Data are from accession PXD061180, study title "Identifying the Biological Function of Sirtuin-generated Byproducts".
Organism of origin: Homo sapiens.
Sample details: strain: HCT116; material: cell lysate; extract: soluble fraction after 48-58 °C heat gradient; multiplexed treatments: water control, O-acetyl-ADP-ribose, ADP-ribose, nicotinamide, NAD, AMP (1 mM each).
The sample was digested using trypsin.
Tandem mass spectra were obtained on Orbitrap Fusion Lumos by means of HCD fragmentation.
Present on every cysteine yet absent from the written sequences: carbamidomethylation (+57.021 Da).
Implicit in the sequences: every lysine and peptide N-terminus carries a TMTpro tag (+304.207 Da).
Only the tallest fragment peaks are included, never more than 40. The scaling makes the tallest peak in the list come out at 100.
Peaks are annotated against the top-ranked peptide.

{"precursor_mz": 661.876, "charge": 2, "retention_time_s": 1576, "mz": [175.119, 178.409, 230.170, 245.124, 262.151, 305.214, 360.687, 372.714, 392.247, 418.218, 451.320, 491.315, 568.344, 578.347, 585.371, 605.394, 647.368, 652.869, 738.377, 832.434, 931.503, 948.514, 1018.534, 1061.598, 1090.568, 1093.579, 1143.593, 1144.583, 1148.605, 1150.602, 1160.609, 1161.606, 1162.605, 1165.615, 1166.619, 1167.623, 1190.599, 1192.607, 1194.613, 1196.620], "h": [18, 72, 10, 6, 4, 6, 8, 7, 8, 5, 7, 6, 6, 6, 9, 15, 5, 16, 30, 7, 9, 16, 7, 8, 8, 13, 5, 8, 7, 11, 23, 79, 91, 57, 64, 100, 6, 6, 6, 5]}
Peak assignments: b4 738.377, y1 175.119, parent-H2O++ 652.869, b6 948.514, y5 585.371, y8 931.503, b1 392.247, b7 1061.598, y7 832.434, y5-NH3 568.344, intact tag 305.214, b2 491.315, y2-NH3 245.124, b3 578.347, y2 262.151
Top hit: SVSCPLLSR
Confidence: very high, 99%
Formula: C50[13C]7H100N14[15N]2O17S; Backbone bonds with an ion: 7 of 8; Protein match: Epidermal growth factor receptor kinase substrate 8-like protein 2 (EPS8L2, Q9H6S3); Precursor neutral mass: 1321.737 Da